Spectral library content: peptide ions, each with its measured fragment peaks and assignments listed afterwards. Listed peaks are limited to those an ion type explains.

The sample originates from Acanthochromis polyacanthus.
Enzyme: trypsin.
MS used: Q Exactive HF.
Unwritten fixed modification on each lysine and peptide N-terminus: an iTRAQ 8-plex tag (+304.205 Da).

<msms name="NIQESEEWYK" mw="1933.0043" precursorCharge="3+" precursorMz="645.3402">
<moz>101.071 102.055 136.076 159.091 305.210 328.113 346.123 419.250 451.315 504.341 532.335 614.379 660.395 789.437 800.457 858.464 876.467 987.503 1005.511 1134.553</moz>
<intensity>6 20 37 100 24 6 6 46 78 9 30 48 24 18 14 7 8 5 13 28</intensity>
<label>"Q immonium" "E immonium" "Y immonium" "W immonium" "whole tag" "internal ESE-H2O" "internal ESE" "b1" "y1" "a2" "b2" "y2" "b3" "b4" "y3" "b5-H2O" "b5" "b6-H2O" "b6" "b7"</label>
</msms>
Conf.: 99%

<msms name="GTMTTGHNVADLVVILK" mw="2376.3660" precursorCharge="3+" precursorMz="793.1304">
<moz>104.053 110.072 305.210 451.316 495.751 552.773 564.400 602.310 637.824 677.488 695.338 751.882 776.558 833.499 853.434 875.616</moz>
<intensity>7 65 57 100 10 37 35 15 9 20 41 10 21 11 16 8</intensity>
<label>"M immonium" "H immonium" "whole tag" "y1" "b7++" "b8++" "y2" "b9++" "b10++" "y3" "b11++" "b12++" "y4" "y13-NH3++" "b6" "y5"</label>
</msms>
Conf.: 99%